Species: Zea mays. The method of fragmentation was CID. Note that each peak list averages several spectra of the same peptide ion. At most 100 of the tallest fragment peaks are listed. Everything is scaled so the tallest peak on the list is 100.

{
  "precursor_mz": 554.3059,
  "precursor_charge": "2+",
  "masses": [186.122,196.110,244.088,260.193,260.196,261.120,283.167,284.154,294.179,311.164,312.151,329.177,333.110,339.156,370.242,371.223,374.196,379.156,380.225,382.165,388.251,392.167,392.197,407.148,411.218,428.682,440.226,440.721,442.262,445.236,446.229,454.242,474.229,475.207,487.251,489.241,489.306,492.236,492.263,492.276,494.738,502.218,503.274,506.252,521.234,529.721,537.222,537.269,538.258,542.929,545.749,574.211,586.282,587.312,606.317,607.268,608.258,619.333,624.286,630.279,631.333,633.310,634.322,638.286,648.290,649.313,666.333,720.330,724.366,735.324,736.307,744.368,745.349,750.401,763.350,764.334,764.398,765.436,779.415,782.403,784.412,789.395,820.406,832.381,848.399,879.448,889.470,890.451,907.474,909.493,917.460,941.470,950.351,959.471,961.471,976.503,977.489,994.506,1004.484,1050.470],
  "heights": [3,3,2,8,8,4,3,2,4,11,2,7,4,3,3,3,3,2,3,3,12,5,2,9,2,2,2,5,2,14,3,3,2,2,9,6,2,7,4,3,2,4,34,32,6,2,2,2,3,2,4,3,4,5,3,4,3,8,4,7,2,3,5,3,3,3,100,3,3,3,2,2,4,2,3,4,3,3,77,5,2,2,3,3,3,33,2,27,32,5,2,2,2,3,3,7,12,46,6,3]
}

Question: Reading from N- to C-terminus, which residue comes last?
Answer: K, lysine.

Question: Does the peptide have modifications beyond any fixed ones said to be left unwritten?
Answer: No.

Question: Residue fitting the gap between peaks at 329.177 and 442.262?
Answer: The interval measures 113.085 and matches leucine or isoleucine (L/I), residue mass 113.084.

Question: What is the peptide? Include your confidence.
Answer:
1) LSQLYDQIK - confident, 99%

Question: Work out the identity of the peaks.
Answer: y2 at 260.20, y3 at 388.25, y4 at 503.27, y5 at 666.33, y6 at 779.42, y7 at 907.47, y7 2+ at 454.24, y8 at 994.51, b3 at 329.18, b4 at 442.26, b6 at 720.33, b7 at 848.40, b8 at 961.47, y3-H2O at 370.24, y3-NH3 at 371.22, y5-NH3 at 649.31, y7-H2O at 889.47, y7-NH3 at 890.45, y7-H2O 2+ at 445.24, y8-H2O at 976.50, y8-NH3 at 977.49, y8-NH3 2+ at 489.24, b3-H2O at 311.16, b3-NH3 at 312.15, b5-H2O at 587.31, a7 at 820.41, internal DQ at 244.09, internal YDQ at 407.15, internal SQLY at 492.24

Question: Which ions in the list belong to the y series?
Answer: y2, y3, y4, y5, y6, y7 and y8.